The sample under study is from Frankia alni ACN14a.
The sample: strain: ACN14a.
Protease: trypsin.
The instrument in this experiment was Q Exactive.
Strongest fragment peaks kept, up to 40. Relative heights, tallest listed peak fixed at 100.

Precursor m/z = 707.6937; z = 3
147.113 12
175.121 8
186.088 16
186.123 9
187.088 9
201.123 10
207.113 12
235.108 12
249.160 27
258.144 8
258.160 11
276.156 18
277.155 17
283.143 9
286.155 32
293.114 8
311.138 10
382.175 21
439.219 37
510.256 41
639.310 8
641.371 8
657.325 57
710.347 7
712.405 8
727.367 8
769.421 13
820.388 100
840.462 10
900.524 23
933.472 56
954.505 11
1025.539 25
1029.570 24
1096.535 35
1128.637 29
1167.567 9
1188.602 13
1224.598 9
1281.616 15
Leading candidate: IGKDLNAGAGGAYLYFAYEK
Match confidence: 99%
PTMs: none; Molecular formula: C99H145N23O29; Precursor error: +0.7 ppm; Bond coverage: 13 of 19; Precursor neutral mass: 2120.059 Da; Stretches of unproven order: I1-A7
Peak annotations:
y1 147.113
internal NA 186.088
internal GK 186.123
internal AY-CO 207.113
internal AY 235.108
internal YL-CO 249.160
y2-H2O 258.144
y2 276.156
internal YL 277.155
internal YF-CO 283.143
internal YE 293.114
internal YF 311.138
internal YFA 382.175
y3 439.219
y4 510.256
y5-H2O 639.310
y5 657.325
b7 712.405
b8 769.421
y6 820.388
b9 840.462
y7 933.472
b11 954.505
b12 1025.539
y8 1096.535
y9 1167.567
b13 1188.602
y10 1224.598
y11 1281.616